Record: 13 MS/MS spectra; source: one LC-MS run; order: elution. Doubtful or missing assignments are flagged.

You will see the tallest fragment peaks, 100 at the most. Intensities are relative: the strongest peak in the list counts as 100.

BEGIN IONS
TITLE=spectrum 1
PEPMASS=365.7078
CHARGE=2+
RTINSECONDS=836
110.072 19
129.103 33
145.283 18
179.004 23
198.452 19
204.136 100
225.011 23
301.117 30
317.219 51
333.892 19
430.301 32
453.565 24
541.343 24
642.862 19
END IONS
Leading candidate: DGQLIGK (confidence 0.98)
Elemental formula: C31H55N9O11 | Explained intensity: 62% | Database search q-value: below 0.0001 | Stretches of unproven order: D1-Q3, G6-K7
Peak assignments: 129.10: y1-H2O | 204.14: y2 | 301.12: b3 | 317.22: y3 | 430.30: y4 | 541.34: y5-NH3

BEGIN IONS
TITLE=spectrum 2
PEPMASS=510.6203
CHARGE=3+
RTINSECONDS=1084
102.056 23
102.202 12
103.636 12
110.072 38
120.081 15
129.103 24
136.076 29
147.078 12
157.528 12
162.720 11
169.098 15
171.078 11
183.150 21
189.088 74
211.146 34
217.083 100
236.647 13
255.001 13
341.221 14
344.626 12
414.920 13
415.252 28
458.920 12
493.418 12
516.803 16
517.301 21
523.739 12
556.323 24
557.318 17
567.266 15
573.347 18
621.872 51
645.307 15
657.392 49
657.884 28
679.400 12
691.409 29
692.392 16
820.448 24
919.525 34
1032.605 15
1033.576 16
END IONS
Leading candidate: SEAPLIVEGHRPPK (confidence 0.99)
Elemental formula: C68H112N20O20 | Explained intensity: 61% | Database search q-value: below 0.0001 | Protein's organism: Saccharomyces cerevisiae | Stretches of unproven order: S1-E2, G9-R11, P12-K14
Peak assignments: 102.06: Imm-E | 110.07: Imm-H | 129.10: y1-H2O | 169.10: internal AP | 183.15: internal PL-CO | 189.09: a2 | 211.15: internal PL | 217.08: b2 | 341.22: y3 | 414.92: y11 3+ | 516.80: y9 2+ | 573.35: y10 2+ | 621.87: y11 2+ | 657.39: y12 2+ | 691.41: y6 | 820.45: y7 | 919.53: y8 | 1032.61: y9

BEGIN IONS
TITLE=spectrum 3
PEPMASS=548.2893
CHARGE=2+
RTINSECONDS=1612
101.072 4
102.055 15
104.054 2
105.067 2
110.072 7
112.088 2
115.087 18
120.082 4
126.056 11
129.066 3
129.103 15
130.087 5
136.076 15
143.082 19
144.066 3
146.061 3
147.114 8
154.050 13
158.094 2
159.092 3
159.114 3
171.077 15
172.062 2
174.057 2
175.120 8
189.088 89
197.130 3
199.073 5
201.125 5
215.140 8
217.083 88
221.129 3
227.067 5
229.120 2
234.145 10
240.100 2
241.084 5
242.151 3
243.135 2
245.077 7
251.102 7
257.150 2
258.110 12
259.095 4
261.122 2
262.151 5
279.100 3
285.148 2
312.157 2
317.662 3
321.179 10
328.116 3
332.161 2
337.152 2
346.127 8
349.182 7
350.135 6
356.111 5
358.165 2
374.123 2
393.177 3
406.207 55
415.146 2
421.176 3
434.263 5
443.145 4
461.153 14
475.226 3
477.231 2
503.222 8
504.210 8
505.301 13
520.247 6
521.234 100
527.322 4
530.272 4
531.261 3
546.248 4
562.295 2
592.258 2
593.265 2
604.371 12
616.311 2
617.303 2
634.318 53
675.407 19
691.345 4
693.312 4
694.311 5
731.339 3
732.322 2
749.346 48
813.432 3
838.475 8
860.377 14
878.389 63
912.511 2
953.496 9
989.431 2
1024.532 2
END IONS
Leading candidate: AADYAVAISSK (confidence 0.99)
Elemental formula: C48H78N12O17 | Explained intensity: 18% | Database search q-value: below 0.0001 | Protein's organism: Saccharomyces cerevisiae | Stretches of unproven order: none
Peak assignments: 115.09: a2 | 129.10: y1-H2O | 130.09: y1-NH3 | 136.08: Imm-Y | 143.08: b2 | 147.11: y1 | 234.15: y2 | 240.10: b3-H2O | 258.11: b3 | 321.18: y3 | 393.18: a4 | 421.18: b4 | 434.26: y4 | 505.30: y5 | 604.37: y6 | 675.41: y7 | 838.48: y8 | 953.50: y9 | 1024.53: y10

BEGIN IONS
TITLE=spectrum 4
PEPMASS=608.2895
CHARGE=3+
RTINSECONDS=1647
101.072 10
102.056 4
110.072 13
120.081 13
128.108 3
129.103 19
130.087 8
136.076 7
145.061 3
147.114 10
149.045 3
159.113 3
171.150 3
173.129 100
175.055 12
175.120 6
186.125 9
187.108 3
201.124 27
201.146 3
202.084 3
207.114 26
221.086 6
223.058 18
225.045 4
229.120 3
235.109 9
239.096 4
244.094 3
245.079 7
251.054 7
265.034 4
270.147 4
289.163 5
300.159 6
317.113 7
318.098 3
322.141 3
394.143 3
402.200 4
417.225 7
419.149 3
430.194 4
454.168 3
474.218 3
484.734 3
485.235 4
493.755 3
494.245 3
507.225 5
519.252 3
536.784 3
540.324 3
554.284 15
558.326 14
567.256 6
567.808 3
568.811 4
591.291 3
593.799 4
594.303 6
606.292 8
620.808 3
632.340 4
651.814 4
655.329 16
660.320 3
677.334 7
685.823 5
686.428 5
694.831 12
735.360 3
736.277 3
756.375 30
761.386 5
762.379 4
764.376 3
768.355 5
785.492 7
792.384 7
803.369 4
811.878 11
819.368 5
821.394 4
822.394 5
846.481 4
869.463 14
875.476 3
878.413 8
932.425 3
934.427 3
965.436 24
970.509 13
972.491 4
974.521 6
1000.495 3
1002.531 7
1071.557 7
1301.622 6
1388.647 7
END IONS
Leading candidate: TVSFSDDTTLTTHQNR (confidence 0.99)
Elemental formula: C75H119N23O30 | Explained intensity: 50% | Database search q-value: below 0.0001 | Protein's organism: Saccharomyces cerevisiae | Stretches of unproven order: T1-V2
Peak assignments: 101.07: Imm-Q | 110.07: Imm-H | 120.08: Imm-F | 159.11: internal VS-CO | 173.13: a2 | 175.12: y1 | 187.11: internal VS | 201.12: b2 | 207.11: internal SF-CO | 235.11: internal SF | 270.15: b3-H2O | 289.16: y2 | 318.10: internal SDD | 322.14: internal SFS | 417.23: y3 | 554.28: y4 | 593.80: y10 2+ | 655.33: y5 | 685.82: y12-H2O 2+ | 694.83: y12 2+ | 756.38: y6 | 768.36: y13 2+ | 803.37: y14-NH3 2+ | 811.88: y14 2+ | 869.46: y7 | 970.51: y8 | 1071.56: y9 | 1301.62: y11 | 1388.65: y12

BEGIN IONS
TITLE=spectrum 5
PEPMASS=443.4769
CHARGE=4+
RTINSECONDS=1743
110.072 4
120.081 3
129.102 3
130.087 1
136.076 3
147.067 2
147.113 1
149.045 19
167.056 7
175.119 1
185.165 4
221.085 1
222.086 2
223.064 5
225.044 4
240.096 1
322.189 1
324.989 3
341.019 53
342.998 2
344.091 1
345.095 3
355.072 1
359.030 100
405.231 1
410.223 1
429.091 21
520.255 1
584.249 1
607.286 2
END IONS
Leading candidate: KATIHTYLATSDM(ox)FR (confidence 0.60)
Peak assignments: 110.07: Imm-H | 120.08: Imm-F | 136.08: Imm-Y | 175.12: y1 | 322.19: y2 | 520.26: y4-CH4SO | 584.25: y4 | 607.29: y5-CH4SO

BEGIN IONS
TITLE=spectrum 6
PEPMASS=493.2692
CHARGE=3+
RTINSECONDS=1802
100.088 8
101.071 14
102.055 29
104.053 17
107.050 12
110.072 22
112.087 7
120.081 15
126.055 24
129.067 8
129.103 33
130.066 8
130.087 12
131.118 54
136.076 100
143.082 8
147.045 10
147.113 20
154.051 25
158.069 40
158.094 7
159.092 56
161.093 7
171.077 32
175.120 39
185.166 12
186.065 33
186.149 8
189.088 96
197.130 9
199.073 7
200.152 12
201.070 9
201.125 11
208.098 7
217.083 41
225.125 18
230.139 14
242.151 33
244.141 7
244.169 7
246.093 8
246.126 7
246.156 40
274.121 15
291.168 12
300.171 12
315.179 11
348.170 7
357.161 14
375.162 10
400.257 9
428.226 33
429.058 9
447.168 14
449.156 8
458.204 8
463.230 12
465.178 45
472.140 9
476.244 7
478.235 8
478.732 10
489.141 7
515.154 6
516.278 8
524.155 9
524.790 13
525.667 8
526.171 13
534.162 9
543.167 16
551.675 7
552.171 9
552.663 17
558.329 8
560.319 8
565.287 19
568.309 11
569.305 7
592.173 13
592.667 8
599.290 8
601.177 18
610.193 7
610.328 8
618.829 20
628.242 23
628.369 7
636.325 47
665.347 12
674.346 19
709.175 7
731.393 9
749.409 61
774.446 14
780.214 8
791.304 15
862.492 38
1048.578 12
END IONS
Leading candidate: LQTSWLLAHHGSK (confidence 0.99)
Elemental formula: C67H104N20O18 | Explained intensity: 29% | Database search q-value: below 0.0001 | Protein's organism: Saccharomyces cerevisiae | Stretches of unproven order: L1-Q2, G11-S12
Peak assignments: 101.07: Imm-Q | 110.07: Imm-H | 129.10: y1-H2O | 130.09: y1-NH3 | 147.11: y1 | 159.09: Imm-W | 225.13: b2-NH3 | 242.15: b2 | 291.17: y3 | 428.23: y4 | 516.28: y9-NH3 2+ | 524.79: y9 2+ | 565.29: y5 | 568.31: y10 2+ | 599.29: b5-NH3 | 618.83: y11 2+ | 636.33: y6 | 674.35: y12-NH3 2+ | 731.39: y7-H2O | 749.41: y7 | 862.49: y8 | 1048.58: y9

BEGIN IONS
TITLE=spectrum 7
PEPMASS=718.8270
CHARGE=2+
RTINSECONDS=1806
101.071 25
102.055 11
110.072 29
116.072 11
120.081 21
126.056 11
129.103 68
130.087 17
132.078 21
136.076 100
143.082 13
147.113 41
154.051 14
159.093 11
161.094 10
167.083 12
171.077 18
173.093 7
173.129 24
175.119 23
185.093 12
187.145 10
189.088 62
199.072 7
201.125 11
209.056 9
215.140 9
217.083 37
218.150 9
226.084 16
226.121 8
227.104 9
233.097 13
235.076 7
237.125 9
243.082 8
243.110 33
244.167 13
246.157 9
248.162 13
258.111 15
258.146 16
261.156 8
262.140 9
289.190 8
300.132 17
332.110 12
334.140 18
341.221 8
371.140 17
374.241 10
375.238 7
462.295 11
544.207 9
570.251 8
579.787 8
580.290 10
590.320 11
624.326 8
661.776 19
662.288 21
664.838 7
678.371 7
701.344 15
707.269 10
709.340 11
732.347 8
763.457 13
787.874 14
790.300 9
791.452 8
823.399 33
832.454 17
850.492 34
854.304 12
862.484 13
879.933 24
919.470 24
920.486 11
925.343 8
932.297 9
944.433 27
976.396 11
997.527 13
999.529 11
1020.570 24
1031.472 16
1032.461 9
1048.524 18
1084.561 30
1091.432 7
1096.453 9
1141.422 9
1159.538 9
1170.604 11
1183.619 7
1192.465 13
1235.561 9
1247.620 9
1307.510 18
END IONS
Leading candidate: EMQESIETNLDK (confidence 0.90)
Elemental formula: C58H97N15O25S | Explained intensity: 21% | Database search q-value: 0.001 | Protein's organism: Saccharomyces cerevisiae | Stretches of unproven order: E1-Q3, I6-E7, T8-L10
Peak assignments: 101.07: Imm-Q | 102.06: a1 | 129.10: y1-H2O | 130.09: y1-NH3 | 147.11: y1 | 233.10: a2 | 243.08: b2-H2O | 262.14: y2 | 371.14: b3-H2O | 579.79: y10-H2O 2+ | 580.29: y10-NH3 2+ | 590.32: y5 | 701.34: y6-H2O | 832.45: y7 | 919.47: y8 | 1031.47: y9-NH3 | 1048.52: y9 | 1159.54: y10-NH3

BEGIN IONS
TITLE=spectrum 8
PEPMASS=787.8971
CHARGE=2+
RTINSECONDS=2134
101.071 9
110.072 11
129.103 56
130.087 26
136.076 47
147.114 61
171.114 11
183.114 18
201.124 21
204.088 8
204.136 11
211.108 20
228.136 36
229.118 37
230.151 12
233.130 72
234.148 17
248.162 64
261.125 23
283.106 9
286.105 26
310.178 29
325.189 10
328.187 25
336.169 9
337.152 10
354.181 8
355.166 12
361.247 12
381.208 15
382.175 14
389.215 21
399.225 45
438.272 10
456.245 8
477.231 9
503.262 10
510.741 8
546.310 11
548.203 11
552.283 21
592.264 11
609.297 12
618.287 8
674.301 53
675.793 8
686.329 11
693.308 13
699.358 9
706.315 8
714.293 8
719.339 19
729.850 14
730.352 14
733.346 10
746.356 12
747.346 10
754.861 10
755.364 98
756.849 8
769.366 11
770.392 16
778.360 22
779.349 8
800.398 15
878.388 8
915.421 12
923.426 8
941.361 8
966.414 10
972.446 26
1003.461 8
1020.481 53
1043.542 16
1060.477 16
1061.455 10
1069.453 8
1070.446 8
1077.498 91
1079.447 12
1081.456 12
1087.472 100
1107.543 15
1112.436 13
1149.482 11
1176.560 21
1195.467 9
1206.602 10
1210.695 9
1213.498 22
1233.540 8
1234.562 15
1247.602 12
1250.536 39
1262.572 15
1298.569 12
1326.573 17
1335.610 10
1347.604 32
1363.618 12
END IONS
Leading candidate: VTPTEEKEQEAVSK (confidence 0.90)
Elemental formula: C66H111N17O27 | Explained intensity: 14% | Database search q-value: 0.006 | Protein's organism: Saccharomyces cerevisiae | Stretches of unproven order: V1-T2, P3-T4, E5-V12
Peak assignments: 101.07: Imm-Q | 129.10: y1-H2O | 130.09: y1-NH3 | 147.11: y1 | 183.11: b2-H2O | 201.12: b2 | 234.15: y2 | 399.23: b4 | 729.85: y13-NH3 2+ | 730.35: y13-NH3 2+ M+1

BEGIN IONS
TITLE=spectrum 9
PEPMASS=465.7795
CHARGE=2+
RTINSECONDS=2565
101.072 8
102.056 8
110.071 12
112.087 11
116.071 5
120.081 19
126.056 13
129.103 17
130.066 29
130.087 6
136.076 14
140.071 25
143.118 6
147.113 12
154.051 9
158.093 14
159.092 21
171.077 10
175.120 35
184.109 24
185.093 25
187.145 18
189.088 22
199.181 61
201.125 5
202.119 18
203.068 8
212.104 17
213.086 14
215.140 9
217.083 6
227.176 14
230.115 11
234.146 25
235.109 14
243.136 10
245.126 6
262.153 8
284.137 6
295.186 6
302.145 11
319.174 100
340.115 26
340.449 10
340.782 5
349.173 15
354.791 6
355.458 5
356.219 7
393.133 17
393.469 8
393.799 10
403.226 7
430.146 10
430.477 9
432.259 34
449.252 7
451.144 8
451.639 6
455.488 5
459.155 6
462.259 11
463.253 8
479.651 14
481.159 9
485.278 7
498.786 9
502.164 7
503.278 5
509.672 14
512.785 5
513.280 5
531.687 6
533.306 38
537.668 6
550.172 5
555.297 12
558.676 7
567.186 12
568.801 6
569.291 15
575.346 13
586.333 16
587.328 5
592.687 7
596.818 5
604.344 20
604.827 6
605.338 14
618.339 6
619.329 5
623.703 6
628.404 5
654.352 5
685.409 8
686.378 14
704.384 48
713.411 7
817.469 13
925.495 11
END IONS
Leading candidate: LIELIDSK (confidence 0.99)
Elemental formula: C42H75N9O14 | Explained intensity: 20% | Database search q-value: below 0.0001 | Protein's organism: Saccharomyces cerevisiae | Stretches of unproven order: none
Peak assignments: 102.06: Imm-E | 129.10: y1-H2O | 130.09: y1-NH3 | 147.11: y1 | 199.18: a2 | 227.18: b2 | 234.15: y2 | 349.17: y3 | 356.22: b3 | 462.26: y4 | 575.35: y5 | 686.38: y6-H2O | 704.38: y6 | 817.47: y7

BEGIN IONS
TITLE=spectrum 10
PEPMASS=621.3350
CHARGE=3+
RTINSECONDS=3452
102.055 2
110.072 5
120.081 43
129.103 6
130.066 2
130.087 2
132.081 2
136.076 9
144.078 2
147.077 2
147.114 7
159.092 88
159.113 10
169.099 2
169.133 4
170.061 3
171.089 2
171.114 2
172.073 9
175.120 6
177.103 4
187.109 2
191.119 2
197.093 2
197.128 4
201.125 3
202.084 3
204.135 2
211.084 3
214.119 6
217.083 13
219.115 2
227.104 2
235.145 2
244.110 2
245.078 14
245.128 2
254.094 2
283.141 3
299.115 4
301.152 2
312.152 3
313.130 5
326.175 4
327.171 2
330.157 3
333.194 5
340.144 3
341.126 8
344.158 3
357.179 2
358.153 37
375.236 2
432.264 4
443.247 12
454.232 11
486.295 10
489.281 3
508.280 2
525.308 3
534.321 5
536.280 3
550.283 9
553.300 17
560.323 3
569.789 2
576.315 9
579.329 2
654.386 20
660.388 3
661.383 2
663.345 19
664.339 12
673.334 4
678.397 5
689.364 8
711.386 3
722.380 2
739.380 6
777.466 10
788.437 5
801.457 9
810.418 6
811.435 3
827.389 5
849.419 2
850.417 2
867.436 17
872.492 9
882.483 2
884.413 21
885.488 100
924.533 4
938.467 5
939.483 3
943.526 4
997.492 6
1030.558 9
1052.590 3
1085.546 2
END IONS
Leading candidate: IGAIHSVVFAGFSSNSLR (confidence 0.99)
Elemental formula: C84H132N24O24 | Explained intensity: 20% | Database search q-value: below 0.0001 | Protein's organism: Saccharomyces cerevisiae | Stretches of unproven order: I1-G2, A3-S6, S16-L17
Peak assignments: 110.07: Imm-H | 120.08: Imm-F | 171.11: b2 | 175.12: y1 | 375.24: y3 | 489.28: y4 | 576.32: y5 | 579.33: b6 | 660.39: b7-H2O | 663.35: y6 | 678.40: b7 | 777.47: b8 | 810.42: y7 | 849.42: y8-H2O | 850.42: y8-NH3 | 867.44: y8 | 924.53: b9 | 938.47: y9 | 1052.59: b11 | 1085.55: y10
Probable second peptide in the scan: DELGYNPFMR, charge 2, m/z 621.28; its peaks: 245.08: b2 | 550.28: y4 | 827.39: y6 | 884.41: y7 | 997.49: y8

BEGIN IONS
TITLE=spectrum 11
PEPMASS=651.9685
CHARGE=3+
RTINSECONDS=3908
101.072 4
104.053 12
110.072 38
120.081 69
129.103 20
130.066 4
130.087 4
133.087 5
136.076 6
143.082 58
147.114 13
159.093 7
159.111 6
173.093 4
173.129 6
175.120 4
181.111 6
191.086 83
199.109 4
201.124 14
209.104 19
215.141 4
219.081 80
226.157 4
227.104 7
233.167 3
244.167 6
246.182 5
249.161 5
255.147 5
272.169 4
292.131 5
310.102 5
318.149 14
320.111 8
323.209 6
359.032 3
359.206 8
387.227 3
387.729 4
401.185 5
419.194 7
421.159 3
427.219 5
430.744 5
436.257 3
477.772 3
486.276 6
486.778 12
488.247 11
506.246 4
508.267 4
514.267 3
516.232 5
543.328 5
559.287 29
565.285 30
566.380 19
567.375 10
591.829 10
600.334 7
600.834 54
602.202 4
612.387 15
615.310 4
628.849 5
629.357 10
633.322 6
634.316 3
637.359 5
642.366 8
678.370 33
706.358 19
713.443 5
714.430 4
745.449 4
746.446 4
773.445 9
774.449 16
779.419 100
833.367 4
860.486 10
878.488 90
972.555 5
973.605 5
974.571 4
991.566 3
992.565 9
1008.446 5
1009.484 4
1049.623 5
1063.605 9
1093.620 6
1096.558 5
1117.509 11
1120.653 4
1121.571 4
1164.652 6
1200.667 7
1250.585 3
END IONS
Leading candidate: SGFAFGHELGNMFAESPR (confidence 0.99)
Elemental formula: C87H124N24O26S | Explained intensity: 19% | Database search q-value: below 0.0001 | Protein's organism: Saccharomyces cerevisiae | Stretches of unproven order: S1-F3, A4-H7, G10-N11
Peak assignments: 104.05: Imm-M | 110.07: Imm-H | 120.08: Imm-F | 175.12: y1 | 255.15: y2-NH3 | 272.17: y2 | 292.13: b3 | 359.21: y3 | 419.19: y7 2+ | 488.25: y4 | 559.29: y5 | 706.36: y6 | 833.37: b8 | 1008.45: y9 | 1117.51: b11 | 1250.59: y11

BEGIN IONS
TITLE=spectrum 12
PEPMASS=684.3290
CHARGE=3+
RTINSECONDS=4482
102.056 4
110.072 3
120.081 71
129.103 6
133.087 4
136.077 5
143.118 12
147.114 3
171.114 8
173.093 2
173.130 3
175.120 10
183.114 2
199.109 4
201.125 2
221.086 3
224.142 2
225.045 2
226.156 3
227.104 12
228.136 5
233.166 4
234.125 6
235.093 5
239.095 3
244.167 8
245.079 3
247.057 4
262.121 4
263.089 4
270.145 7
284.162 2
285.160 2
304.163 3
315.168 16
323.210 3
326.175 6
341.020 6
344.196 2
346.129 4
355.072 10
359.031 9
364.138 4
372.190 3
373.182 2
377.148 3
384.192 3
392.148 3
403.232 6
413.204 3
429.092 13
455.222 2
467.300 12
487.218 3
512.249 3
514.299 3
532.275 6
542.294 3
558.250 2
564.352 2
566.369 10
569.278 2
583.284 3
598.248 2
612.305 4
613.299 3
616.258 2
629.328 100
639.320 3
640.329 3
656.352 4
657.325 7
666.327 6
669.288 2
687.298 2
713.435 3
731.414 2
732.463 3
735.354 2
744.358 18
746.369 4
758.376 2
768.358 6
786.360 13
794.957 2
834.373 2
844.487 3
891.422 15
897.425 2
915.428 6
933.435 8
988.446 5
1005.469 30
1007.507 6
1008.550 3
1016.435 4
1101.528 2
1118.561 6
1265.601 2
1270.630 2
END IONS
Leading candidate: EGKGWLWGLDEEYIAER (confidence 0.90)
Elemental formula: C94H135N23O29 | Explained intensity: 10% | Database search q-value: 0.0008 | Protein's organism: Saccharomyces cerevisiae | Stretches of unproven order: E1-K3, W5-G8, L9-D10, Y13-A15
Peak assignments: 102.06: a1 | 136.08: Imm-Y | 175.12: y1 | 304.16: y2 | 315.17: b3 | 326.18: y5 2+ | 344.20: a4 | 372.19: b4 | 455.22: y7 2+ | 569.28: y9 2+ | 891.42: y7-H2O | 897.43: b8-NH3

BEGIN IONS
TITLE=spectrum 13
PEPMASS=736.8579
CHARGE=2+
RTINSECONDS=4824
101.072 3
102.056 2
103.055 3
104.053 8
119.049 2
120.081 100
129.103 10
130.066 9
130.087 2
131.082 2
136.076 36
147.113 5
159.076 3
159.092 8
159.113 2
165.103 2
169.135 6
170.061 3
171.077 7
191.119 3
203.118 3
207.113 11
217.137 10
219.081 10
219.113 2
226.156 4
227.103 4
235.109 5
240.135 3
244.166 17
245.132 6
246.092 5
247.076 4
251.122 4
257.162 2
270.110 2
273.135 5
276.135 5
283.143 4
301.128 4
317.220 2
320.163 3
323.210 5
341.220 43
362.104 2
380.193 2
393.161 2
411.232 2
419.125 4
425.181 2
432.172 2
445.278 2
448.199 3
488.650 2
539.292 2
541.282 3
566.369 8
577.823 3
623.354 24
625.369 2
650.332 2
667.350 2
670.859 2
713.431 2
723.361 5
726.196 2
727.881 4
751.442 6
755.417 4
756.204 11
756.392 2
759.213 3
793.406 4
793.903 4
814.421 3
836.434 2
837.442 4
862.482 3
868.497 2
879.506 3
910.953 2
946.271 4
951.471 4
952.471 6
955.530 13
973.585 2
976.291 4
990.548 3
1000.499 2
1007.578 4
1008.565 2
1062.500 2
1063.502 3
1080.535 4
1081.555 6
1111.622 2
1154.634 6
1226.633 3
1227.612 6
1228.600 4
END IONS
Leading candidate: DMDGVSIFYNLAK (confidence 0.99)
Elemental formula: C66H101N15O21S | Explained intensity: 35% | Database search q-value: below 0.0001 | Protein's organism: Saccharomyces cerevisiae | Stretches of unproven order: D1-M2, F8-Y9, N10-A12
Peak assignments: 104.05: Imm-M | 120.08: Imm-F | 129.10: y1-H2O | 130.09: y1-NH3 | 136.08: Imm-Y | 147.11: y1 | 219.08: a2 | 247.08: b2 | 362.10: b3 | 419.13: b4 | 425.18: internal FYN | 445.28: y4 | 755.42: y6 | 868.50: y7 | 955.53: y8 | 1111.62: y10 | 1226.63: y11

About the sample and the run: The sample derives from Saccharomyces cerevisiae. Sample details: material: mitochondria; method: Orbitrap Exploris 480, DDA positive mode. The proteins underwent trypsin digestion.